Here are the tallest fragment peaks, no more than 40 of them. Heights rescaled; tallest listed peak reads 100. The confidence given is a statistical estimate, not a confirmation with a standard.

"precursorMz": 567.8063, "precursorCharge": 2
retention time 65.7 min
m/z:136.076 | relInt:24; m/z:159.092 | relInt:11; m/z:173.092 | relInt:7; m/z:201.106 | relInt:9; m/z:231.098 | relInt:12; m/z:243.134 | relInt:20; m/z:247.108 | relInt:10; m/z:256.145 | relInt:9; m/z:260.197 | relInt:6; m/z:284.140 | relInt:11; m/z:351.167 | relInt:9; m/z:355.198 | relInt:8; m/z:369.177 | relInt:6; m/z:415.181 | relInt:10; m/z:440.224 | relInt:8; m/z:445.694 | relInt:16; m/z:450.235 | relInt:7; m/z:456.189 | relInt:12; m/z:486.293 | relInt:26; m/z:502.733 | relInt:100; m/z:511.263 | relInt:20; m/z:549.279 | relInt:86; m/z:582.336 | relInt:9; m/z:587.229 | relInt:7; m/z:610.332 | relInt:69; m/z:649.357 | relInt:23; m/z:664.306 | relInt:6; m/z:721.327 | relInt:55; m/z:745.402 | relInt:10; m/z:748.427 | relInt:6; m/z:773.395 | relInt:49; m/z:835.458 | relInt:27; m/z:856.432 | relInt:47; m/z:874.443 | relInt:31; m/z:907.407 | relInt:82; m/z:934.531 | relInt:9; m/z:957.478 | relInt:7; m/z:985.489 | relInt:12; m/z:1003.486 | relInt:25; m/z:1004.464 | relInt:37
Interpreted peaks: 260.197 y2, 486.293 y4, 649.357 y5, 748.427 y6, 835.458 y7, 934.531 y8, 369.177 b4-H2O, 173.092 a2, 136.076 Y immonium
Interpretation: EAVSVYPEKL
Confidence in the match: high, 99%
Mass error: +1.1 ppm
Explained intensity: 14%
Backbone bonds with an ion: 6 of 9
From protein: Proteasome adapter and scaffold protein ECM29 (ECPAS, Q5VYK3)
Observed mass: 1133.598 Da
Order taken from the database: E1-A2, P7-E8, K9-L10
Another precursor seems to contribute: MPWGDPNYR (2+), giving 415.181 b3, 549.279 y4, 587.229 b5, 664.306 y5, 721.327 y6, 907.407 y7, 1004.464 y8

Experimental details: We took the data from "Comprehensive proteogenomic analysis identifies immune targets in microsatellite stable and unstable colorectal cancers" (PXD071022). Organism: Homo sapiens. Conditions of this sample: material: primary tumor tissue (colon); clinical group: colorectal adenocarcinoma; extract: HLA class I peptides (W6/32 immunoprecipitation). The workflow contained no protease digestion step. Note that the instrument was Orbitrap Ascend.